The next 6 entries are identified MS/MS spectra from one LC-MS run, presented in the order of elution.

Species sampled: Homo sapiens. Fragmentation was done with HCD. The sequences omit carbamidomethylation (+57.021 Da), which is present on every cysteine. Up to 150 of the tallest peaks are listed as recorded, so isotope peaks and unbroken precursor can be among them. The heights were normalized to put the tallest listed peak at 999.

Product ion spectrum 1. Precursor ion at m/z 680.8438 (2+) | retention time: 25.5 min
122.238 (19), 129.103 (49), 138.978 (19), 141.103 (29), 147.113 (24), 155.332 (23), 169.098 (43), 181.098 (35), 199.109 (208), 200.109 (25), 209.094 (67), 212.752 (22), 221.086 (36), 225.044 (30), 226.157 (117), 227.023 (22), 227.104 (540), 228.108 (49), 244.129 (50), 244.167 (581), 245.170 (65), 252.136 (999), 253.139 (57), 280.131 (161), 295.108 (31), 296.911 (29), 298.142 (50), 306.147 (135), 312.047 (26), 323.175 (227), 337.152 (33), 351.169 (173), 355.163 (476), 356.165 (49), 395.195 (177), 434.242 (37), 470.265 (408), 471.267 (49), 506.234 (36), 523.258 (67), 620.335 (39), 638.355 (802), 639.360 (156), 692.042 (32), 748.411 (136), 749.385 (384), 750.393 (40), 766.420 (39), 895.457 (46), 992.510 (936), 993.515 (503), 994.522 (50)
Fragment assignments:
* 147.11 = y1+ +K
* 244.17 = y2+ +P
* 470.27 = y4+ +PE
* 638.36 = y6+ +PA
* 766.42 = y7+ +Q
* 895.46 = y8+ +E
* 992.51 = y9+ +P
* 227.10 = b2+ +EP
* 298.14 = b3+ +A
* 129.10 = y1-H2O+
* 226.16 = y2-H2O+
* 748.41 = y7-H2O+
* 749.39 = y7-NH3+
* 209.09 = b2-H2O+
* 280.13 = b3-H2O+
* 351.17 = b4-H2O+
* 199.11 = a2+
* 141.10 = internal PA-CO
* 169.10 = internal PA
* 337.15 = internal PEQ-H2O
* 355.16 = internal PEQ
* 395.20 = internal PAPE
* 523.26 = internal PEQPA
* 228.11 = b2+ iso1
* 245.17 = y2+ iso1
* 356.17 = internal PEQ iso1
* 471.27 = y4+ iso1
* 639.36 = y6+ iso1
* 750.39 = y7-NH3+ iso1
* 993.52 = y9+ iso1
* 994.52 = y9+ iso2
Sequence: EPAAPEQPAPEPK (0.99)

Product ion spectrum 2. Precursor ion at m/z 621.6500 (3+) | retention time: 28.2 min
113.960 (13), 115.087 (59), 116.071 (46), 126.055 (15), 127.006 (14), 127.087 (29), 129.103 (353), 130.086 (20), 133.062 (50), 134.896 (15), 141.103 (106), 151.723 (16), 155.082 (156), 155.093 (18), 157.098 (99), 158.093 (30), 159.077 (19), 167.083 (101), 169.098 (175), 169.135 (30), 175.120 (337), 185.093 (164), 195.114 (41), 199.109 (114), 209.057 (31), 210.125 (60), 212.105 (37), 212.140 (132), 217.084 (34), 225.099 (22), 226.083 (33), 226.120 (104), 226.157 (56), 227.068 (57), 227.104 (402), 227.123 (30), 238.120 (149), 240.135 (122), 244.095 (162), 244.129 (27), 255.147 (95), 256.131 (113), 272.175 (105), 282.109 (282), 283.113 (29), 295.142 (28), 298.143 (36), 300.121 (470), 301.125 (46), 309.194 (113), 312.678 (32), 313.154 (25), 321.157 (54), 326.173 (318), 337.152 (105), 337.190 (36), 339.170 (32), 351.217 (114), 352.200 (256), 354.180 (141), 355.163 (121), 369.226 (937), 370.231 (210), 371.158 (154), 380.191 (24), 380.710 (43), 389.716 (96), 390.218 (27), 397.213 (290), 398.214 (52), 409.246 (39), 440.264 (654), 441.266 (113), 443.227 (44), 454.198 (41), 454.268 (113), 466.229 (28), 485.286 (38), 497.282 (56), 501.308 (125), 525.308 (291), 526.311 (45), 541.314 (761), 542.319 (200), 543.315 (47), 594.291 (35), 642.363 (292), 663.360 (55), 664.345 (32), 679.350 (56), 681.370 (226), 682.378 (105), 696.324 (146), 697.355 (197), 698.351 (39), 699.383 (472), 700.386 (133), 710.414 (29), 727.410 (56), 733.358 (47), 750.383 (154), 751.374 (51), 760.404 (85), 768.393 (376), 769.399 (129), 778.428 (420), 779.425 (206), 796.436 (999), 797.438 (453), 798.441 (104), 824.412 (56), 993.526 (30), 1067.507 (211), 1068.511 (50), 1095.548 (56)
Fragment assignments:
* 175.12 = y1+ +R
* 272.18 = y2+ +P
* 369.23 = y3+ +P
* 440.26 = y4+ +A
* 541.31 = y5+ +T
* 642.36 = y6+ +T
* 699.38 = y7+ +G
* 796.44 = y8+ +P
* 1095.55 = y11+ +PSD
* 244.10 = b2+ +DQ
* 697.36 = b6+
* 768.39 = b7+ +A
* 1067.51 = b10+ +PSD
* 158.09 = y1-NH3+
* 255.15 = y2-NH3+
* 351.22 = y3-H2O+
* 352.20 = y3-NH3+
* 312.68 = y6-H2O++
* 681.37 = y7-H2O+
* 778.43 = y8-H2O+
* 389.72 = y8-H2O++
* 226.08 = b2-H2O+
* 227.07 = b2-NH3+
* 354.18 = b3-H2O+
* 355.16 = b3-NH3+
* 226.12 = b4-H2O++
* 679.35 = b6-H2O+
* 750.38 = b7-H2O+
* 751.37 = b7-NH3+
* 127.09 = internal PG-CO
* 141.10 = internal AP-CO
* 155.08 = internal PG
* 157.10 = internal PS-CO
* 159.08 = internal GT
* 167.08 = internal PS-H2O
* 169.10 = internal AP
* 185.09 = internal PS
* 195.11 = internal PP
* 199.11 = internal PE-CO
* 226.16 = internal KP
* 227.10 = internal PE
* 238.12 = internal APS-H2O
* 256.13 = internal APS
* 282.11 = internal PSD-H2O
* 300.12 = internal PSD
* 326.17 = internal PEV
* 371.16 = internal APSD
* 397.21 = internal PEVA
* 454.20 = internal PSDPG
* 454.27 = internal KPEV
* 283.11 = internal PSD-H2O iso1
* 301.13 = internal PSD iso1
* 370.23 = y3+ iso1
* 390.22 = y8-H2O++ iso1
* 398.21 = internal PEVA iso1
* 441.27 = y4+ iso1
* 542.32 = y5+ iso1
* 682.38 = y7-H2O+ iso1
* 700.39 = y7+ iso1
* 769.40 = b7+ iso1
* 779.43 = y8-H2O+ iso1
* 797.44 = y8+ iso1
* 798.44 = y8+ iso2
* 1068.51 = b10+ iso1
Sequence: DQKPEVAPSDPGTTAPPR (0.99)

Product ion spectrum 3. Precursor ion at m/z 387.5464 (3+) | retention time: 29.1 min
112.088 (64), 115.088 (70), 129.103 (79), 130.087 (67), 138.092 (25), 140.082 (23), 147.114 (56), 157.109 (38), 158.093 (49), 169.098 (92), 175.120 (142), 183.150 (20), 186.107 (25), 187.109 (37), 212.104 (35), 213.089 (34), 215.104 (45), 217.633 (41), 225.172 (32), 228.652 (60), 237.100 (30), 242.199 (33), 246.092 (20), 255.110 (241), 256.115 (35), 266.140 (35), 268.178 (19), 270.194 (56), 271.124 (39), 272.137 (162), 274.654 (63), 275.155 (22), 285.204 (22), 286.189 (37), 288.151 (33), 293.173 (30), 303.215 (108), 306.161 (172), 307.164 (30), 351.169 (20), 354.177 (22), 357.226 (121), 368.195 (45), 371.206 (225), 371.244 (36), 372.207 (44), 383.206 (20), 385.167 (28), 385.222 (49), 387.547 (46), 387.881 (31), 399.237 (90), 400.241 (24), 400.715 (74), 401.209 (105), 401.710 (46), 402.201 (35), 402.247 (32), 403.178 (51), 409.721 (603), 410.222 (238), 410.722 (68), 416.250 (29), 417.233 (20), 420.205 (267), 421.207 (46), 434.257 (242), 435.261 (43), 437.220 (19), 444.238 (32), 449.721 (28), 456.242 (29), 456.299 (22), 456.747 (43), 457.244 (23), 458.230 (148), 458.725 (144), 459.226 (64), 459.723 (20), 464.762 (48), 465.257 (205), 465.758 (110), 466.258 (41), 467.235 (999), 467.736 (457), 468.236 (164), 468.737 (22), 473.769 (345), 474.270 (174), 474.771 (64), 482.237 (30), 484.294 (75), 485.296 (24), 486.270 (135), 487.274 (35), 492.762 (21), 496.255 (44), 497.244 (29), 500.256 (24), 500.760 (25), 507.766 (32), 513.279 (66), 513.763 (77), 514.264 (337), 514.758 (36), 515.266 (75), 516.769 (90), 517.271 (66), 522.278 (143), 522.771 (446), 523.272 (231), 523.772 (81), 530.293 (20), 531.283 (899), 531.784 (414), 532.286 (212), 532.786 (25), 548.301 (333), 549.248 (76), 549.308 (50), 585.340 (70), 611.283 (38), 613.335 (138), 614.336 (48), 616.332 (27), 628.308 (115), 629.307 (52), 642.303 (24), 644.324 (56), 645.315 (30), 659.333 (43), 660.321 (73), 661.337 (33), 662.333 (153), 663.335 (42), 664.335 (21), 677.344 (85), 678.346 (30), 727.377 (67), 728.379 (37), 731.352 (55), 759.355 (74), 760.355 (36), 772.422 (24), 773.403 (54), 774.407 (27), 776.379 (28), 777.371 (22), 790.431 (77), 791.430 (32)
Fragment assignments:
* 147.11 = y1+ +K
* 303.22 = y2+ +R
* 434.26 = y3+ +M
* 217.63 = y3++
* 548.30 = y4+ +N
* 274.65 = y4++
* 677.34 = y5+ +E
* 790.43 = y6+ +L
* 473.77 = y7++ +R
* 531.28 = y8++ +D
* 215.10 = b2+ +VD
* 371.21 = b3+ +R
* 186.11 = b3++
* 484.29 = b4+ +L
* 613.34 = b5+ +E
* 727.38 = b6+ +N
* 507.77 = b8++ +MR
* 129.10 = y1-H2O+
* 130.09 = y1-NH3+
* 285.20 = y2-H2O+
* 286.19 = y2-NH3+
* 416.25 = y3-H2O+
* 417.23 = y3-NH3+
* 530.29 = y4-H2O+
* 266.14 = y4-NH3++
* 659.33 = y5-H2O+
* 660.32 = y5-NH3+
* 772.42 = y6-H2O+
* 773.40 = y6-NH3+
* 464.76 = y7-H2O++
* 465.26 = y7-NH3++
* 522.28 = y8-H2O++
* 522.77 = y8-NH3++
* 354.18 = b3-NH3+
* 187.11 = a2+
* 456.30 = a4+
* 585.34 = a5+
* 387.55 = prec+++
* 385.22 = internal DRL
* 399.24 = internal RLE
* 513.28 = internal RLEN
* 514.26 = internal DRLE
* 112.09 = imm(R-NH3)
* 275.16 = y4++ iso1
* 372.21 = b3+ iso1
* 387.88 = prec+++ iso1
* 400.24 = internal RLE iso1
* 435.26 = y3+ iso1
* 465.76 = y7-NH3++ iso1
* 466.26 = y7-NH3++ iso2
* 474.27 = y7++ iso1
* 474.77 = y7++ iso2
* 485.30 = b4+ iso1
* 515.27 = internal DRLE iso1
* 523.27 = y8-NH3++ iso1
* 523.77 = y8-NH3++ iso2
* 531.78 = y8++ iso1
* 532.29 = y8++ iso2
* 532.79 = y8++ iso3
* 549.31 = y4+ iso1
* 614.34 = b5+ iso1
* 678.35 = y5+ iso1
* 728.38 = b6+ iso1
* 774.41 = y6-NH3+ iso1
* 791.43 = y6+ iso1
Sequence: VDRLENMRK (0.99)

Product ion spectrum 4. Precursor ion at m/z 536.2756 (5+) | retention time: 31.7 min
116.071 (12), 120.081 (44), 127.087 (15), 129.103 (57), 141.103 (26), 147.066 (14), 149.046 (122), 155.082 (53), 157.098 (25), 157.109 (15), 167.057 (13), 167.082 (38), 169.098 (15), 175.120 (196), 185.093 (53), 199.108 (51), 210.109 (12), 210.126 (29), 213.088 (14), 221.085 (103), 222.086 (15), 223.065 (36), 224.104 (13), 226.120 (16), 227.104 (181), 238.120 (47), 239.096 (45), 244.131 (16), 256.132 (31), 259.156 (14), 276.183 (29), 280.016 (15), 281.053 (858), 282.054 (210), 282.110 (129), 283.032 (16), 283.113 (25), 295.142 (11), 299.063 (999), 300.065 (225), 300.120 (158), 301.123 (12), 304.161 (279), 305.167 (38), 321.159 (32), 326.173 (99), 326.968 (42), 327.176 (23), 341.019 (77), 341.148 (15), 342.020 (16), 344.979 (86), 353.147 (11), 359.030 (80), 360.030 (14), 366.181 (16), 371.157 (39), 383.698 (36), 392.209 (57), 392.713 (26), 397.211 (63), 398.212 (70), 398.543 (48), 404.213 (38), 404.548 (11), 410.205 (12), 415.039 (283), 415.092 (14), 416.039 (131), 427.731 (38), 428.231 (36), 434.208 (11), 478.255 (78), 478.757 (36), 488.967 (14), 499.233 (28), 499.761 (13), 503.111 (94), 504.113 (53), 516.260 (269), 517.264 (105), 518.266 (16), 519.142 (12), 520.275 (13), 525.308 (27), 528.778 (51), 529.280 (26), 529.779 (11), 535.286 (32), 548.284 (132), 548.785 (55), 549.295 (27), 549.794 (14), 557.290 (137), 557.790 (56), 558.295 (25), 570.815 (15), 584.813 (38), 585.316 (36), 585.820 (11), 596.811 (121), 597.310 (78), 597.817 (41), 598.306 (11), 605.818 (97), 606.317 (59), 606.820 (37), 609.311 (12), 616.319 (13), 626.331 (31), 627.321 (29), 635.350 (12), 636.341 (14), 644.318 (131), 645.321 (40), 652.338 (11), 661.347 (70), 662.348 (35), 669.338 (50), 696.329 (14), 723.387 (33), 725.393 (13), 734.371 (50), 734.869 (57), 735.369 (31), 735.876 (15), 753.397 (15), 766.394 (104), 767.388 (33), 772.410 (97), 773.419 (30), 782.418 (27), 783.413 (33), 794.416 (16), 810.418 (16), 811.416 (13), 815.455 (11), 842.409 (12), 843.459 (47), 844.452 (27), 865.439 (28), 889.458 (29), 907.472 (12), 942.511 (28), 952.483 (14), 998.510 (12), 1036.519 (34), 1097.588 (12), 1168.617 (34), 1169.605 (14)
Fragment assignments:
* 175.12 = y1+ +R
* 304.16 = y2+ +E
* 783.41 = y6+
* 392.21 = y6++
* 427.73 = y7++ +A
* 478.26 = y8++ +T
* 528.78 = y9++ +T
* 557.29 = y10++ +G
* 605.82 = y11++ +P
* 404.21 = y11+++
* 516.26 = b4+
* 644.32 = b5+ +Q
* 772.41 = b6+ +K
* 998.51 = b8+ +PE
* 499.76 = b8++
* 1097.59 = b9+ +V
* 549.30 = b9++
* 1168.62 = b10+ +A
* 584.81 = b10++
* 734.37 = b13++ +PSD
* 157.11 = y1-H2O+
* 669.34 = y5-NH3+
* 766.39 = y6-NH3+
* 383.70 = y6-NH3++
* 548.28 = y10-H2O++
* 596.81 = y11-H2O++
* 499.23 = b4-NH3+
* 1036.52 = b20-NH3++
* 276.18 = a2+
* 238.12 = internal APS-H2O
* 256.13 = internal APS
* 282.11 = internal PSD-H2O
* 300.12 = internal PSD
* 326.17 = internal PEV
* 341.15 = internal PDQ
* 371.16 = internal APSD
* 397.21 = internal PEVA
* 120.08 = imm(F)
* 283.11 = internal PSD-H2O iso1
* 301.12 = internal PSD iso1
* 305.17 = y2+ iso1
* 327.18 = internal PEV iso1
* 392.71 = y6++ iso1
* 404.55 = y11+++ iso1
* 428.23 = y7++ iso1
* 478.76 = y8++ iso1
* 517.26 = b4+ iso1
* 518.27 = b4+ iso2
* 529.28 = y9++ iso1
* 529.78 = y9++ iso2
* 548.79 = y10-H2O++ iso1
* 549.79 = b9++ iso1
* 557.79 = y10++ iso1
* 558.30 = y10++ iso2
* 585.32 = b10++ iso1
* 585.82 = b10++ iso2
* 597.31 = y11-H2O++ iso1
* 597.82 = y11-H2O++ iso2
* 606.32 = y11++ iso1
* 606.82 = y11++ iso2
* 645.32 = b5+ iso1
* 734.87 = b13++ iso1
* 735.37 = b13++ iso2
* 735.88 = b13++ iso3
* 773.42 = b6+ iso1
Sequence: RFPDQKPEVAPSDPGTTAPPREER (0.99)

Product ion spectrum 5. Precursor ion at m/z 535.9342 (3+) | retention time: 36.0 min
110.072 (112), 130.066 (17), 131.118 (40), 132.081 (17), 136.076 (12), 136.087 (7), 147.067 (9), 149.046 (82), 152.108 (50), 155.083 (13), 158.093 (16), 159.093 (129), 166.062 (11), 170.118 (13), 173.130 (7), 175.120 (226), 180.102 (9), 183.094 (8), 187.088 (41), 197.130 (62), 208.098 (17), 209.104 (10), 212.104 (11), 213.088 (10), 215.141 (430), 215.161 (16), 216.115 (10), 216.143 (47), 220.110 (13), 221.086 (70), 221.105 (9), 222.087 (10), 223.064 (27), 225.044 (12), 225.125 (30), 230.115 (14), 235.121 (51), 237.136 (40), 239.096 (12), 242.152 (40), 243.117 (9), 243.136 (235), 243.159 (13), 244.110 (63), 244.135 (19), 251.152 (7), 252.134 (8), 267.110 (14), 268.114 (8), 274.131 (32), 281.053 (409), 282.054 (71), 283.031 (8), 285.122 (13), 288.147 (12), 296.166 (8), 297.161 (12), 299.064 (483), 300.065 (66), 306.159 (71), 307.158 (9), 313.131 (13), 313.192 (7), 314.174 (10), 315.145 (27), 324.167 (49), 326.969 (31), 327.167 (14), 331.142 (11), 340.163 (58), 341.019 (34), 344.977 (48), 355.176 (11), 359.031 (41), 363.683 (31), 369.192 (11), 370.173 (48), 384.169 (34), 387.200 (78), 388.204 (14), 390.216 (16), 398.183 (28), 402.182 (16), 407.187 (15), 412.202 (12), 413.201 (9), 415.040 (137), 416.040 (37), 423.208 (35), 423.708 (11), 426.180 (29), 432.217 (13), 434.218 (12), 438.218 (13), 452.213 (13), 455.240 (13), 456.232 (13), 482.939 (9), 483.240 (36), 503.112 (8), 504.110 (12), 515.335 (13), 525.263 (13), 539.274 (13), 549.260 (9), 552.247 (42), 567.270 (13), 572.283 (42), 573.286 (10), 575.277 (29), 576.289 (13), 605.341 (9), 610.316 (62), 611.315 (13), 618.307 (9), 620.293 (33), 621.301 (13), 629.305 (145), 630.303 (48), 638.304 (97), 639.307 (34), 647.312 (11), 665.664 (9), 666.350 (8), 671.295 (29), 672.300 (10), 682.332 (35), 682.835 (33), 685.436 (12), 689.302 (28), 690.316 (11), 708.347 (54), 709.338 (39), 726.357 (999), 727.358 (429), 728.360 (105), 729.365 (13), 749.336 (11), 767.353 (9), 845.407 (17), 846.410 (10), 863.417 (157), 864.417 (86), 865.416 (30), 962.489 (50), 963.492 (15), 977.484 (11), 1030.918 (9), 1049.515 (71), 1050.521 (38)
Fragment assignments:
* 175.12 = y1+ +R
* 387.20 = y3+ +PD
* 572.28 = y5+ +GQ
* 629.31 = y6+ +G
* 726.36 = y7+ +P
* 363.68 = y7++
* 863.42 = y8+ +H
* 432.22 = y8++
* 962.49 = y9+ +V
* 1049.52 = y10+ +S
* 525.26 = y10++
* 618.31 = y11++ +W
* 682.33 = y13++ +AG
* 243.14 = b2+ +LQ[+0.9840]
* 314.17 = b3+ +A
* 977.48 = b9+
* 158.09 = y1-NH3+
* 369.19 = y3-H2O+
* 370.17 = y3-NH3+
* 708.35 = y7-H2O+
* 709.34 = y7-NH3+
* 845.41 = y8-H2O+
* 423.21 = y8-H2O++
* 638.30 = y12-NH3++
* 225.13 = b2-H2O+
* 215.14 = a2+
* 155.08 = internal PG
* 212.10 = internal PGG
* 213.09 = internal PD
* 216.12 = internal GW-CO
* 235.12 = internal HP
* 237.14 = internal VH
* 244.11 = internal GW
* 306.16 = internal SVH-H2O
* 313.13 = internal GWS-H2O
* 315.15 = internal AGW
* 324.17 = internal SVH
* 331.14 = internal GWS
* 340.16 = internal PGGQ
* 402.18 = internal AGWS
* 552.25 = internal PGGQPD
* 110.07 = imm(H)
* 159.09 = imm(W)
* 216.14 = a2+ iso1
* 388.20 = y3+ iso1
* 423.71 = y8-H2O++ iso1
* 573.29 = y5+ iso1
* 630.30 = y6+ iso1
* 682.84 = y13++ iso1
* 727.36 = y7+ iso1
* 728.36 = y7+ iso2
* 729.37 = y7+ iso3
* 846.41 = y8-H2O+ iso1
* 864.42 = y8+ iso1
* 865.42 = y8+ iso2
* 963.49 = y9+ iso1
* 1050.52 = y10+ iso1
Sequence: LQ[+0.9840]AGWSVHPGGQPDR (0.90); LQAGWSVHPGGQPDR isolated at M+1 (0.05)
The 1 Da shift has two readings: isotope or deamidation.

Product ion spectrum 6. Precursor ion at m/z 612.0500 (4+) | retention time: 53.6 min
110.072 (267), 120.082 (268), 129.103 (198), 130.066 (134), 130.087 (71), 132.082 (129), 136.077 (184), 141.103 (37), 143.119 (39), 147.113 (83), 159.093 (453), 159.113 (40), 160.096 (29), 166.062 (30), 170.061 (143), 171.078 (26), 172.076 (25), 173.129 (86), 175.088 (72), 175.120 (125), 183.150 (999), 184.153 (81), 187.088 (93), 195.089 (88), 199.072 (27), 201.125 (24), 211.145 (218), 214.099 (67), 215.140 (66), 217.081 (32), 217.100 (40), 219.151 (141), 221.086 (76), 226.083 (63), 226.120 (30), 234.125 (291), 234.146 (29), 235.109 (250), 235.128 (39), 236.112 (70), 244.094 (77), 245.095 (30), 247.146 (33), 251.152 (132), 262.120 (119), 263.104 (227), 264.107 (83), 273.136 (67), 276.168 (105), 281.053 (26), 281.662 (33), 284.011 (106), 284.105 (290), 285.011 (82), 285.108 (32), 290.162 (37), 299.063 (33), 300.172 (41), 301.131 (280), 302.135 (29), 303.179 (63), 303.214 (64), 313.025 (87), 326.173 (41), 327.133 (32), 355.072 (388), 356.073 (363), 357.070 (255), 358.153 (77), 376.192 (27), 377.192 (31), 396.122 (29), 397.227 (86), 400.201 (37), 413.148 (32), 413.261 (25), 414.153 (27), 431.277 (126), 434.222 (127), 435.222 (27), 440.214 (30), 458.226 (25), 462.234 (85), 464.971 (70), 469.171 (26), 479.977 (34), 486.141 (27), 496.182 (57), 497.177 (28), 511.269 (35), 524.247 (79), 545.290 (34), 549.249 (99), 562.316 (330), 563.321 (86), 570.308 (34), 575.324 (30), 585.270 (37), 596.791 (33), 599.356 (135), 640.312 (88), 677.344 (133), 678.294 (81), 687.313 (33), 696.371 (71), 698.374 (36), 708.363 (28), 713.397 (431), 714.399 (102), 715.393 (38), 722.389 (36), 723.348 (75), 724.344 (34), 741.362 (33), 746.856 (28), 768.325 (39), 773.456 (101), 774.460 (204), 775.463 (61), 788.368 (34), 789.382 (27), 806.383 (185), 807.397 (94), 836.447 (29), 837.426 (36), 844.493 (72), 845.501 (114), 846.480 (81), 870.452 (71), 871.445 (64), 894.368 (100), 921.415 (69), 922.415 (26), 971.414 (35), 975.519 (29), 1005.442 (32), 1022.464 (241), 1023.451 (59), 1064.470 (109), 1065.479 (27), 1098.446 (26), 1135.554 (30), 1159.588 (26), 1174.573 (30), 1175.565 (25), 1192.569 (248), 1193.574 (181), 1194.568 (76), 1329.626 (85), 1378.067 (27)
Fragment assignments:
* 147.11 = y1+ +K
* 303.21 = y2+ +R
* 431.28 = y3+ +Q
* 562.32 = y4+ +M
* 281.66 = y4++
* 677.34 = y5+ +D
* 806.38 = y6+ +E
* 921.42 = y7+ +D
* 1022.46 = y8+ +T
* 1135.55 = y9+ +I
* 1192.57 = y10+ +G
* 596.79 = y10++
* 1329.63 = y11+ +H
* 746.86 = y12++ +Y
* 1174.57 = y19++
* 211.15 = b2+ +PI
* 397.23 = b3+ +W
* 511.27 = b4+ +N
* 640.31 = b5+ +E
* 741.36 = b6+ +T
* 129.10 = y1-H2O+
* 130.09 = y1-NH3+
* 413.26 = y3-H2O+
* 545.29 = y4-NH3+
* 1005.44 = y8-NH3+
* 723.35 = b6-H2O+
* 837.43 = b7-NH3+
* 183.15 = a2+
* 358.15 = internal YHG
* 400.20 = internal VYH
* 458.23 = internal NETL
* 110.07 = imm(H)
* 136.08 = imm(Y)
* 159.09 = imm(W)
* 160.10 = imm(W) iso1
* 184.15 = a2+ iso1
* 563.32 = y4+ iso1
* 724.34 = b6-H2O+ iso1
* 922.42 = y7+ iso1
* 1193.57 = y10+ iso1
* 1194.57 = y10+ iso2
Sequence: PIWNETLVYHGITDEDMQRK (0.90)